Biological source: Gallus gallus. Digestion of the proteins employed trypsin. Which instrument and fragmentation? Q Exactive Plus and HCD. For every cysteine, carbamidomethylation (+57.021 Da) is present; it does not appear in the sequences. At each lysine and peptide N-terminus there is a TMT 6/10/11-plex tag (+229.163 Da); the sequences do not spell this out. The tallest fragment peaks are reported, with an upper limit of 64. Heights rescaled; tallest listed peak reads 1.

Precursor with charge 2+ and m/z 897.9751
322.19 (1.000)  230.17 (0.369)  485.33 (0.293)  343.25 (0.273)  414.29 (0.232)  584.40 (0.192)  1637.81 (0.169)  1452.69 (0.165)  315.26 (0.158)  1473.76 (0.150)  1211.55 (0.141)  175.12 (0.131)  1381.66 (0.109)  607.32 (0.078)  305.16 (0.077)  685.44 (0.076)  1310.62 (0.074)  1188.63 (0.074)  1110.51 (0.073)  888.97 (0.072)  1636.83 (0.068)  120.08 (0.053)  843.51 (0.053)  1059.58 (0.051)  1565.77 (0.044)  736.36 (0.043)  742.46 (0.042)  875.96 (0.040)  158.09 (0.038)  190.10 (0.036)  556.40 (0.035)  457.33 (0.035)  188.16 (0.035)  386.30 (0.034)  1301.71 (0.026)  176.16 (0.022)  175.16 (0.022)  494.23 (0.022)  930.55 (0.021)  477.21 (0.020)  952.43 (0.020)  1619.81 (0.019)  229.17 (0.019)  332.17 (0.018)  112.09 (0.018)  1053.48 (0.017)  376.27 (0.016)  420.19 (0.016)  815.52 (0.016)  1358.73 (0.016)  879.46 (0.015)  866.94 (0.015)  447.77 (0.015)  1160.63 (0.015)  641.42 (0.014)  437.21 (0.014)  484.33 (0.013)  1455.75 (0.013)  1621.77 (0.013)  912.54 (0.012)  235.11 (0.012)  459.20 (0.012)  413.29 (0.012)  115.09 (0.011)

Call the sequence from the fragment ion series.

The precursor appears at m/z 897.9751 with charge 2+; its neutral mass is 1793.936 Da.

From the C-terminus, the y series, with water plus one proton (19.018) as its origin:
y1 175.12: +156.10 = R
y2 322.19: +147.07 = F
y3 437.21: +115.02 = D
y4 494.23: +57.02 = G
y5 607.32: +113.09 = L/I
y6 736.36: +129.04 = E
y8 952.43: +216.07 = a mass that would fit D + T, or E + S
y9 1053.48: +101.05 = T
y10 1110.51: +57.03 = G
y11 1211.55: +101.04 = T
y12 1310.62: +99.07 = V
y13 1381.66: +71.04 = A
y14 1452.69: +71.03 = A
Last y ion to whole peptide (MH+): 342.25 = L/I with the terminal +229.16

b series from the N-terminal end, starting value H+ (1.007):
b1 343.25: +342.24 = L/I with the terminal +229.16
b2 414.29: +71.04 = A
b3 485.33: +71.04 = A
b4 584.40: +99.07 = V
b5 685.44: +101.04 = T
b6 742.46: +57.02 = G
b7 843.51: +101.05 = T
b8 930.55: +87.04 = S
b9 1059.58: +129.03 = E
b10 1188.63: +129.05 = E
b11 1301.71: +113.08 = L/I
b12 1358.73: +57.02 = G
b13 1473.76: +115.03 = D
From the last b ion to the whole peptide (MH+ - H2O): 303.17 = a mass that would fit F + R

Spectrum assigned to LAAVTGTSEELGDFR (calc. 1793.936 Da). Note that the steps do not separate L from I.

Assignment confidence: 99%
Marked peaks: immonium R-17 (112.09) | immonium F (120.08) | y(1)-17 (158.09) | y(1) (175.12) | intact tag (230.17) | y(2)-17 (305.16) | a(1) (315.26) | y(2) (322.19) | b(1) (343.25) | a(2) (386.30) | b(2) (414.29) | y(3)-17 (420.19) | y(3) (437.21) | a(3) (457.33) | y(4)-17 (477.21) | b(3) (485.33) | y(4) (494.23) | a(4) (556.40) | b(4) (584.40) | y(5) (607.32) | b(5) (685.44) | y(6) (736.36) | b(6) (742.46) | a(7) (815.52) | b(7) (843.51) | prec-18^2 (888.97) | b(8)-18 (912.54) | b(8) (930.55) | y(8) (952.43) | y(9) (1053.48) | b(9) (1059.58) | y(10) (1110.51) | a(10) (1160.63) | b(10) (1188.63) | y(11) (1211.55) | b(11) (1301.71) | y(12) (1310.62) | b(12) (1358.73) | y(13) (1381.66) | y(14) (1452.69) | b(13)-18 (1455.75) | b(13) (1473.76)